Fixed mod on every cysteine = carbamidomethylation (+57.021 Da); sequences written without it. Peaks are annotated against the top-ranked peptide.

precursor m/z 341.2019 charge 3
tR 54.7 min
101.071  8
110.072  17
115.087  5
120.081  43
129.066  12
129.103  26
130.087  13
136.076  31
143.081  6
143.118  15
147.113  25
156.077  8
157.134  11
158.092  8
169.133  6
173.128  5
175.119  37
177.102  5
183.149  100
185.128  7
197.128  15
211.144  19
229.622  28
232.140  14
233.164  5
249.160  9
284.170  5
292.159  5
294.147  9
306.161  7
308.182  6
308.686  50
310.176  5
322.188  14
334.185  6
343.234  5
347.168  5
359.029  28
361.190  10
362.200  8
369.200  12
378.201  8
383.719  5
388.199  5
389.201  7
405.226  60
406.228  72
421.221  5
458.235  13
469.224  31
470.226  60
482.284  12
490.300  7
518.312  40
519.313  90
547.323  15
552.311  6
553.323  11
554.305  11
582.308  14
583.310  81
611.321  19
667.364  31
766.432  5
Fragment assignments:
  175.119 y1
  232.140 y2
  369.200 y3
  482.284 y4
  553.323 y5
  667.364 y6
  334.185 y6++
  766.432 y7
  383.719 y7++
  185.128 b2
  158.092 y1-NH3
  157.134 a2
  110.072 imm H
Assignment: IAAVNALHGR
Reliability: highly likely, 90%
Close rivals: n/a
Modifications: none; Elemental formula: C44H76N16O12; Theoretical neutral mass: 1020.5829 Da; Matched intensity: 14%; Bonds covered: 8 of 9; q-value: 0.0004; Specificity: one end was not made by the enzyme; Order taken from the database: I1-A2

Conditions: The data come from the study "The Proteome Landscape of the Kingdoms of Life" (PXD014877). Proteins were digested with trypsin. Mass spectrometer Q Exactive, fragmentation HCD.